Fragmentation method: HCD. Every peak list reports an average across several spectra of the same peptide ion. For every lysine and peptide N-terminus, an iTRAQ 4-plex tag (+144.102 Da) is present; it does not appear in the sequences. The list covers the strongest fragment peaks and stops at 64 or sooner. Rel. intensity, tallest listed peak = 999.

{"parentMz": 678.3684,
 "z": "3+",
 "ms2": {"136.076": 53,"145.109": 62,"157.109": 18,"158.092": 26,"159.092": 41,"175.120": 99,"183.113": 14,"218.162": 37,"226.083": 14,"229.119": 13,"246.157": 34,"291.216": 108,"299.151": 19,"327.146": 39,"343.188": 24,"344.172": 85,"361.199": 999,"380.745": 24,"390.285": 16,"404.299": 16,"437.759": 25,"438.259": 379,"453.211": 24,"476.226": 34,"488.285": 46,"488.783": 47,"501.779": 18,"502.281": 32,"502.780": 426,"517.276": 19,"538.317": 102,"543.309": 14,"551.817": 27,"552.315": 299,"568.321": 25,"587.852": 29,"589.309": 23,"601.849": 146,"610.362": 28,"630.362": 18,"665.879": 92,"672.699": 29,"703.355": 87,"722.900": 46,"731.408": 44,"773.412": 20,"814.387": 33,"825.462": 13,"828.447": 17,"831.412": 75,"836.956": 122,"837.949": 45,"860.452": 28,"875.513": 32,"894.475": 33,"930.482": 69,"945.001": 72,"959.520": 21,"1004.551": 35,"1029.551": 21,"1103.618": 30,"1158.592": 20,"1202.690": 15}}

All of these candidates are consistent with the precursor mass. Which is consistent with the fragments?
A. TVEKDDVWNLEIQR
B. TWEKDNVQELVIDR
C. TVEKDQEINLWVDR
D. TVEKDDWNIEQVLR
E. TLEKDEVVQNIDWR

The answer is E.

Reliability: confident, 99%
Fragment assignments: 145.109 -> whole tag, 157.109 -> y1-H2O, 158.092 -> y1-NH3, 159.092 -> immonium W, 175.120 -> y1, 218.162 -> a1, 229.119 -> int EV, 246.157 -> b1, 343.188 -> y2-H2O, 344.172 -> y2-NH3, 361.199 -> y2, 380.745 -> b4++, 438.259 -> b5++, 476.226 -> y3, 488.285 -> b3, 502.780 -> b6++, 517.276 -> int EKD, 543.309 -> b7-H2O++, 552.315 -> b7++, 589.309 -> y4, 601.849 -> b8++, 630.362 -> int LEKD, 665.879 -> b9++, 672.699 -> prec-NH3+++, 703.355 -> y5, 722.900 -> b10++, 773.412 -> y11++, 814.387 -> y6-NH3, 828.447 -> b12-NH3++, 831.412 -> y6, 836.956 -> b12++, 875.513 -> b5, 894.475 -> y13++, 930.482 -> y7, 1004.551 -> b6, 1029.551 -> y8, 1103.618 -> b7, 1158.592 -> y9, 1202.690 -> b8